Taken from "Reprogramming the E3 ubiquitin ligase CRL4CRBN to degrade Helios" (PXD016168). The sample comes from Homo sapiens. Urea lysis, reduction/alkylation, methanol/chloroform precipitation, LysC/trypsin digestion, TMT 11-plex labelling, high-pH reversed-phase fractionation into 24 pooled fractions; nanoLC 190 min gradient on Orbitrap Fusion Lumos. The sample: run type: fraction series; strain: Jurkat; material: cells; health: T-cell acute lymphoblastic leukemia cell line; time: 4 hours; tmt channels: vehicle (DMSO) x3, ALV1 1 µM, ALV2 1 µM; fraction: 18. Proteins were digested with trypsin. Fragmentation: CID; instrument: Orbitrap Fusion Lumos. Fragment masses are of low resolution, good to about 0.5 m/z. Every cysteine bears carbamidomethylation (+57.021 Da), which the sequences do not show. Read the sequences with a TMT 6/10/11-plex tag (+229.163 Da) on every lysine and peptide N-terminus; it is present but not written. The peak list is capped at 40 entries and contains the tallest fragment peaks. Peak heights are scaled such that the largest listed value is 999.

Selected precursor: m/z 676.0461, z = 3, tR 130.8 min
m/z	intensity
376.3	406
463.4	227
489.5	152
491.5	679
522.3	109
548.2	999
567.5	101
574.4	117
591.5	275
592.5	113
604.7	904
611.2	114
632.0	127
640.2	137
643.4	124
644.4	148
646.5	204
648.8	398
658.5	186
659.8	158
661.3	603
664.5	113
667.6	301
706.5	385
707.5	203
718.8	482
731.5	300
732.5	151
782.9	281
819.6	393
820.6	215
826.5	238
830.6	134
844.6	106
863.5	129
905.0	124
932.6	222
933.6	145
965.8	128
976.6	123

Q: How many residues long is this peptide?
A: It has 14 residues.

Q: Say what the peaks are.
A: y1 +K (376.3), y2 +S (463.4), y3 +Q (591.5), y4 +D (706.5), y5 +L (819.6), y6 +L (932.6), y9²⁺ +LHL (648.8), b5 (731.5), b6 +L (844.6), b7²⁺ +H (491.5), b8²⁺ +L (548.2), b9²⁺ +L (604.7), b10²⁺ +L (661.3), b11²⁺ +D (718.8), y3-NH3 (574.4), y3+i (592.5), y4+i (707.5), b5+i (732.5), y5+i (820.6), y6+i (933.6)

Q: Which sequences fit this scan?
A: DPSSDLHLLLDQSK [secure]

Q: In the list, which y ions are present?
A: y1, y2, y3, y4, y5, y6 and y9.